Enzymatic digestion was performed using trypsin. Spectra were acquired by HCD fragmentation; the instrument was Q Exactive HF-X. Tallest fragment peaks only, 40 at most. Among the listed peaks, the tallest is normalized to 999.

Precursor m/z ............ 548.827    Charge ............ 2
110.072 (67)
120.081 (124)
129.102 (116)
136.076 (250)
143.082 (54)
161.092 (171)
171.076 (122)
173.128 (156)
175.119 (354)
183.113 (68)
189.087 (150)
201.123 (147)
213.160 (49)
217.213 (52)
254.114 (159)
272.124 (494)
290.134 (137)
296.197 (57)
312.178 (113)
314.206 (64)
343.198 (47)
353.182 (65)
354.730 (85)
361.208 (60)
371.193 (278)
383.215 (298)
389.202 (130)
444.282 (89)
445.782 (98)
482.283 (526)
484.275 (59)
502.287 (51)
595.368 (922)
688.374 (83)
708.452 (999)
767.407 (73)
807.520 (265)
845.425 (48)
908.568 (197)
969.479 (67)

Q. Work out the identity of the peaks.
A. y_1 +R 175.119 | y_2 +H 312.178 | y_3 +A 383.215 | y_4 +V 482.283 | y_5 +L 595.368 | y_6 +I 708.452 | y_6 2+ 354.730 | y_7 +V 807.520 | y_8 +T 908.568 | b_2 +TS 189.087 | b_3 +T 290.134 | b_4 +V 389.202 | b_5 +I 502.287 | y_8-H2O 2+ 445.782 | b_2-H2O 171.076 | b_3-H2O 272.124 | b_4-H2O 371.193 | b_5-H2O 484.275 | a_2 161.092 | a_4 361.208 | int TV-CO 173.128 | int TV-H2O 183.113 | int TV 201.123 | int VI 213.160 | int TVI-H2O 296.197 | int TVI 314.206 | Imm-H 110.072

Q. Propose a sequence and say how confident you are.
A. TSTVILVAHR (99%)

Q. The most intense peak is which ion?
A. mz=708.452; ion=y_6; description=the last 6 residues (ILVAHR), charge 1+

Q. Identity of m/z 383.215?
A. The m/z 383.215 peak is y_3, meaning the last 3 residues (AHR), charge 1+.

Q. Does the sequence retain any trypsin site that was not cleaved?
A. Zero.

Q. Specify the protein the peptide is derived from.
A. Atp-binding cassette transporter (A0A0F7SE99), residues 666 to 675.